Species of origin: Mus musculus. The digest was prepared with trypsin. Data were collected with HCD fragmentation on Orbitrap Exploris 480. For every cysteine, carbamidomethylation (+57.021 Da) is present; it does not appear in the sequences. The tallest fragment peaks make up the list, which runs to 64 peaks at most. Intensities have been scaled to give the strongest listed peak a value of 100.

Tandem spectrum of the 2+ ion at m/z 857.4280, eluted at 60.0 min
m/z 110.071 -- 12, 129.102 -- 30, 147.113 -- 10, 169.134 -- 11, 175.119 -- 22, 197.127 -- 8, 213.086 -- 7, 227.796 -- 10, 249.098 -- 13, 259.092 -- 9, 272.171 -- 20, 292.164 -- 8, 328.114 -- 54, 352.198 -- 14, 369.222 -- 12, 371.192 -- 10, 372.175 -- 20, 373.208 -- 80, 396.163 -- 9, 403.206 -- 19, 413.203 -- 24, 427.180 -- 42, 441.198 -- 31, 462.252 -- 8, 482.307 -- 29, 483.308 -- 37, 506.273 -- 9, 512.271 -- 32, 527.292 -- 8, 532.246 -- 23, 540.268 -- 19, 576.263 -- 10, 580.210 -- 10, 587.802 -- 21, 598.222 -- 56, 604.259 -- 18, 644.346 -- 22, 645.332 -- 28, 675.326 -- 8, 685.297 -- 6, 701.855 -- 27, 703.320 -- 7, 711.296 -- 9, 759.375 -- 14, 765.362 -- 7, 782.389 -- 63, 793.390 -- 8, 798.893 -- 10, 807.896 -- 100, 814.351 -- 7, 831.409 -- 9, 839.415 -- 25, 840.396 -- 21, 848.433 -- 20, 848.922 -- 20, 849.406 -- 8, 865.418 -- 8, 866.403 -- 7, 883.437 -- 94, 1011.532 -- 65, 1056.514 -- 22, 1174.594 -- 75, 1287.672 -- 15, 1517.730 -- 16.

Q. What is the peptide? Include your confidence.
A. VPDDIYKTHLENNR (prob. 0.99)

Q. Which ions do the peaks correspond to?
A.
- 175.119: y(1)+
- 403.206: y(3)+
- 532.246: y(4)+
- 645.332: y(5)+
- 782.389: y(6)+
- 883.437: y(7)+
- 1011.532: y(8)+
- 506.273: y(8)++
- 1174.594: y(9)+
- 587.802: y(9)++
- 1287.672: y(10)+
- 644.346: y(10)++
- 701.855: y(11)++
- 1517.730: y(12)+
- 759.375: y(12)++
- 807.896: y(13)++
- 197.127: b(2)+
- 427.180: b(4)+
- 540.268: b(5)+
- 703.320: b(6)+
- 831.409: b(7)+
- 765.362: y(6)-NH3+
- 865.418: y(7)-H2O+
- 866.403: y(7)-NH3+
- 798.893: y(13)-H2O++
- 169.134: a(2)+
- 512.271: a(5)+
- 848.433: p-H2O++
- 848.922: p-NH3++
- 213.086: int PD
- 292.164: int YK
- 328.114: int PDD
- 352.198: int THL
- 441.198: int PDDI
- 604.259: int PDDIY
- 110.071: Imm-H

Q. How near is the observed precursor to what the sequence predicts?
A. Theoretical m/z = 857.4314, thus error = -3.9 ppm.

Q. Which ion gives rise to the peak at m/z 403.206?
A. For m/z 403.206, the assignment is y(3)+: the last 3 residues (NNR), charge 1+.

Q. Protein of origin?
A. 26S proteasome non-ATPase regulatory subunit 2 (Psmd2, Q8VDM4), residues 344 to 357.